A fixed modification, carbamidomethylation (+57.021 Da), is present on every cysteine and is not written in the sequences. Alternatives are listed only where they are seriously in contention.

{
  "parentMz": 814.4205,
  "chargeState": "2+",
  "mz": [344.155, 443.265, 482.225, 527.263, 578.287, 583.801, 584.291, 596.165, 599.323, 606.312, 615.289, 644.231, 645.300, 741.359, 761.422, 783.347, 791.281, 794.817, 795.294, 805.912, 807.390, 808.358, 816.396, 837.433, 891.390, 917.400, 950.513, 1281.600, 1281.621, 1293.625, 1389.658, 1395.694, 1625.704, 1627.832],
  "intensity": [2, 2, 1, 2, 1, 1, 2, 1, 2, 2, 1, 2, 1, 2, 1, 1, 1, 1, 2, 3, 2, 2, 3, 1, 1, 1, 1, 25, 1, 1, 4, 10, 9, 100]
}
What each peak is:
- precursor+, 1627.832
- precursor-NH3++, 805.912
- b6+, 599.323
- b14++, 741.359
- b11++, 583.801
- b8+, 837.433
- b12+, 1281.621
- b9+, 950.513
ID: RGQVTGTHLTN[+0.9840]DISK
Confidence in the match: 0.65
Lower-ranked matches: none of these - 0.35

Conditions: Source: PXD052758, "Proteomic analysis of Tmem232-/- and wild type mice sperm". The sample analysed here came from Mus musculus. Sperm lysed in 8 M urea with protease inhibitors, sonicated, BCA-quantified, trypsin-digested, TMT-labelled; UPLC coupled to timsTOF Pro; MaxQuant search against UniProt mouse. Conditions of this sample: material: sperm from caudal epididymis; time: 8 weeks old; multiplexed genotypes: Tmem232 knockout and wild type. The proteins had been digested by trypsin. Instrument: timsTOF Pro. Where isotope peaks gave a fragment's charge, it was converted to its singly charged m/z.